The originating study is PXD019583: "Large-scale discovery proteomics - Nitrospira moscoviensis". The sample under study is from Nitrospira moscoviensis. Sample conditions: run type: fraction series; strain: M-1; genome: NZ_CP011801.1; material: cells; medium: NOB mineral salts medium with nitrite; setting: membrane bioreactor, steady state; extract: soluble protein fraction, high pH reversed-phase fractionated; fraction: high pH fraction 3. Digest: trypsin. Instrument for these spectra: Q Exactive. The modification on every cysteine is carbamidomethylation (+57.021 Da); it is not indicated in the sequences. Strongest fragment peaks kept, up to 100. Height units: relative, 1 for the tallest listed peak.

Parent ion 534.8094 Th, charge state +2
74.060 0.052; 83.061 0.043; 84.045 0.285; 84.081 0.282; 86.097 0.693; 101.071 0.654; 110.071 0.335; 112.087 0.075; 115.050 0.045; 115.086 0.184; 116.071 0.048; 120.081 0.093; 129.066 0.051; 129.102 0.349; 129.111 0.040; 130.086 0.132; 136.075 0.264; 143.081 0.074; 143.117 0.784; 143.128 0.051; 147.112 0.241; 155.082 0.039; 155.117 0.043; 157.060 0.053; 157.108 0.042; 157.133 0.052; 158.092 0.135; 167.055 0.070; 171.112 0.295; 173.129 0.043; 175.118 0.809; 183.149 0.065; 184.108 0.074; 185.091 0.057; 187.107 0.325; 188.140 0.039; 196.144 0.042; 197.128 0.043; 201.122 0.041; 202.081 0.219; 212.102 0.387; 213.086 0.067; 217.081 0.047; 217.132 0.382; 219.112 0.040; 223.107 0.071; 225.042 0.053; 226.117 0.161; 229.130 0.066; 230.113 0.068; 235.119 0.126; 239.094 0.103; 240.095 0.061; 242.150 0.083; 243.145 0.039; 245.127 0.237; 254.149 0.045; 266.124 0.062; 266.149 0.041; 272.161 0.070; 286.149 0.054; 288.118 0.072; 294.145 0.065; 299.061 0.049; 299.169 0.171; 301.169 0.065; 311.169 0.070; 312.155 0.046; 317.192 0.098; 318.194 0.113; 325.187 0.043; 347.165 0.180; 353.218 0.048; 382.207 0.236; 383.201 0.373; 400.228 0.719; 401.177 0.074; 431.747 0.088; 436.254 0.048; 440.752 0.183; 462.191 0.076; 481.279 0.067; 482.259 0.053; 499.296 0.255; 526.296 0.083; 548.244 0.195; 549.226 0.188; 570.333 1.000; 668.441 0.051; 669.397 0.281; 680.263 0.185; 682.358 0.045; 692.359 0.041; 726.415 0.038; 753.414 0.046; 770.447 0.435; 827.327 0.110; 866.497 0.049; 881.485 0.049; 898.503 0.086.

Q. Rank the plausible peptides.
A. GIQTVAVPQR - almost certain

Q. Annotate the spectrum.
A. y5 = 570.333 | y1 = 175.118 | a2 = 143.117 | y3 = 400.228 | imm L/I = 86.097 | imm Q = 101.071 | y7 = 770.447 | internal QT-H2O = 212.102 | y3-NH3 = 383.201 | b2 = 171.112 | imm Q-NH3 = 84.045 | y4 = 499.296 | b4-H2O = 382.207 | y8-H2O++ = 440.752 | b3 = 299.169 | internal PQ = 226.117 | y1-NH3 = 158.092 | y8 = 898.503 | internal IQ = 242.150 | prec-NH3++ = 526.296 | imm R-NH3 = 112.087 | internal TVA = 272.161 | internal QT = 230.113 | b5-H2O = 481.279 | y2-NH3 = 286.149 | b5-NH3 = 482.259 | imm T = 74.060 | y8-NH3 = 881.485 | y7-NH3 = 753.414 | internal TVA-H2O = 254.149 | internal TV-CO = 173.129 | internal VP = 197.128 | internal VPQ = 325.187 | y1-H2O = 157.108 | internal TV = 201.122

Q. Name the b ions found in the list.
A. b2 and b3.